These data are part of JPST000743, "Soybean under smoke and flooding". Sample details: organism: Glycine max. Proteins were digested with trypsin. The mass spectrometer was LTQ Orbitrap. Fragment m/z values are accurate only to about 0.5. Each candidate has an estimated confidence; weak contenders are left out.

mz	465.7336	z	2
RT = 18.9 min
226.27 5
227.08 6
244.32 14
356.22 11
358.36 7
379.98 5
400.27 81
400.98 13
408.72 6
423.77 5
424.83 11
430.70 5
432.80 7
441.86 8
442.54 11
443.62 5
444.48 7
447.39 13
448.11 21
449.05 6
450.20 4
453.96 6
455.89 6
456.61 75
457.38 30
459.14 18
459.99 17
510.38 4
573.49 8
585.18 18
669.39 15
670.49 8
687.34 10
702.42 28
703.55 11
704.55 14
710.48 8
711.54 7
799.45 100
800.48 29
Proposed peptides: {"MPEESIPK": "firm"}
Calculated monoisotopic mass: 929.4528 Da
Error: -0.2 ppm
Matched intensity: 61%
Observed mass: 929.453 Da
Residues the ladder does not order: S5-I6, P7-K8
Fragment annotation: 799.45 [y7], 400.27 [y7²⁺], 456.61 [parent-H2O²⁺], 800.48 [y7 M+1], 702.42 [y6], 669.39 [b6-H2O], 244.32 [y2], 703.55 [y6 M+1], 687.34 [b6], 670.49 [b6-H2O M+1], 573.49 [y5], 444.48 [y4], 358.36 [b3], 227.08 [y2-NH3], 226.27 [y2-H2O]